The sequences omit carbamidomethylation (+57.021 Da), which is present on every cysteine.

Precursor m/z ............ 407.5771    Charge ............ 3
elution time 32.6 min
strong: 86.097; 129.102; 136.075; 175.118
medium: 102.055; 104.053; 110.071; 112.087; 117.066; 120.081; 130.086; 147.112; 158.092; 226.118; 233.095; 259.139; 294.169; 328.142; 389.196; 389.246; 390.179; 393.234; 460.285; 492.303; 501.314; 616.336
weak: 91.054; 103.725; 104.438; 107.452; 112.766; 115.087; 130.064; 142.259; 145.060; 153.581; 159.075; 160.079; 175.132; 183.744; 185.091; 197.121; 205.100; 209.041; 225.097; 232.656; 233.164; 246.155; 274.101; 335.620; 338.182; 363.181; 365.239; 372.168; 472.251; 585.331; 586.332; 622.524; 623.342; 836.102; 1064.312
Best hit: RHVVLDVNLR
Match confidence: almost certain
Calculated mass: 1219.7149 Da; Error: -4.5 ppm; Backbone bonds with an ion: 6 of 9; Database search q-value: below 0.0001; Stretches of unproven order: R1-H2, V7-L9
Identified fragments: y1 at 175.118, y4 at 501.314, y5 at 616.336, b2 at 294.169, b3 at 393.234, b3 2+ at 197.121, b4 at 492.303, y1-NH3 at 158.092, a3 at 365.239, immonium L/I at 86.097, immonium H at 110.071, immonium R-NH3 at 112.087

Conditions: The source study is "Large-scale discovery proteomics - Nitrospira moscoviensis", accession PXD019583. Species of origin: Nitrospira moscoviensis. Sample details: run type: fraction series; strain: M-1; genome: NZ_CP011801.1; material: cells; medium: NOB mineral salts medium with nitrite; setting: membrane bioreactor, steady state; extract: soluble protein fraction, high pH reversed-phase fractionated; fraction: high pH fraction 8. The digest was prepared with trypsin. The peptides were measured on Q Exactive.